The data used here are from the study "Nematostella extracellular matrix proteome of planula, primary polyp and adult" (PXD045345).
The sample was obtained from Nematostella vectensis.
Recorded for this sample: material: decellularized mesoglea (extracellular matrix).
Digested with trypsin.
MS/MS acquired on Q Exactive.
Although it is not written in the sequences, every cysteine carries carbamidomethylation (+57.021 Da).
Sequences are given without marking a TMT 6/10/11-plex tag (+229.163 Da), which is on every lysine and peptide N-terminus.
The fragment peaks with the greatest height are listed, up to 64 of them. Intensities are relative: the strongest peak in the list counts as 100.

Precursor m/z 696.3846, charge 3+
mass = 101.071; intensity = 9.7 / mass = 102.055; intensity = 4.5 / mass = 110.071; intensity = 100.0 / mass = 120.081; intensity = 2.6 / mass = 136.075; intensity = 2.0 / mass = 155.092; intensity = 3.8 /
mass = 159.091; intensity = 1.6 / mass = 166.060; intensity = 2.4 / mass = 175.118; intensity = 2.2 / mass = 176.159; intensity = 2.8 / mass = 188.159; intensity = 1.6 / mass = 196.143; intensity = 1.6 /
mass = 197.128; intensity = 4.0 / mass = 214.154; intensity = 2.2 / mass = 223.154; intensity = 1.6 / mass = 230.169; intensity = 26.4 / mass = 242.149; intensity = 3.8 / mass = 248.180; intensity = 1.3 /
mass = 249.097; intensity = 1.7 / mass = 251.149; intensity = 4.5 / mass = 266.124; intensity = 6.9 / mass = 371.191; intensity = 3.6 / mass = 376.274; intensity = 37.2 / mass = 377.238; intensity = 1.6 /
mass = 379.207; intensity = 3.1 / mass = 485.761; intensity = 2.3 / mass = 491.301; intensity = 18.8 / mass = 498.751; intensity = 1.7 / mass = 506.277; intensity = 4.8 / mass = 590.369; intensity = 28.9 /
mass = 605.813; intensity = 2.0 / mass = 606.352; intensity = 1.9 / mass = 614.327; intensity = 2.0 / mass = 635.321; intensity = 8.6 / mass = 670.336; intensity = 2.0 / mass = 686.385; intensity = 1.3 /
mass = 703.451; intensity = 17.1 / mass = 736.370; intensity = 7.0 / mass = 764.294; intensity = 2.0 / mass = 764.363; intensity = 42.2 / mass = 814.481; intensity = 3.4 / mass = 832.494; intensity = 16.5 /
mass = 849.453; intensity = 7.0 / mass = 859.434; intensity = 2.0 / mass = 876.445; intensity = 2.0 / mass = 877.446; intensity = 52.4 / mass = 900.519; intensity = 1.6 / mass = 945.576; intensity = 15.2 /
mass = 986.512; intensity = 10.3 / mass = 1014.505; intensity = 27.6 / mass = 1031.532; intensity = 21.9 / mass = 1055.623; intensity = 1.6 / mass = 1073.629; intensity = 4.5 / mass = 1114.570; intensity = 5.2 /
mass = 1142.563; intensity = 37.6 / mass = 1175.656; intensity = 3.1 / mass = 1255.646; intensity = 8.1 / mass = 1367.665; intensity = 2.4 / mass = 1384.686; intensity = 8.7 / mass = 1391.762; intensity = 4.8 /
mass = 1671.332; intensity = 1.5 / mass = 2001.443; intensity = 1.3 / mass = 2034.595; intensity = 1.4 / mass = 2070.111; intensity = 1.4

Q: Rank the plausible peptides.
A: FEEELHQLEIVDK
Reliability: 0.99

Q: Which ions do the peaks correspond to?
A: y1 +K (376.274), y2 +D (491.301), y3 +V (590.369), y4 +I (703.451), y5 +E (832.494), y6 +L (945.576), y7 +Q (1073.629), b1 +F (377.238), b2 +E (506.277), b3 +E (635.321), b4 +E (764.363), b5 +L (877.446), b6 +H (1014.505), b7 +Q (1142.563), b8 +L (1255.646), b9 +E (1384.686), y5-18 (814.481), y7-18 (1055.623), b5-18 (859.434), b6-18^2+ (498.751), b9-17 (1367.665), a4 (736.370), a5 (849.453), a6 (986.512), a7 (1114.570), int QL-28 (214.154), int LH-28 (223.154), int QL (242.149), int LH (251.149), int HQ (266.124), int QLE (371.191), int LHQ (379.207), imm Q (101.071), imm E (102.055), imm H (110.071), imm F (120.081), cleaved tag (230.169)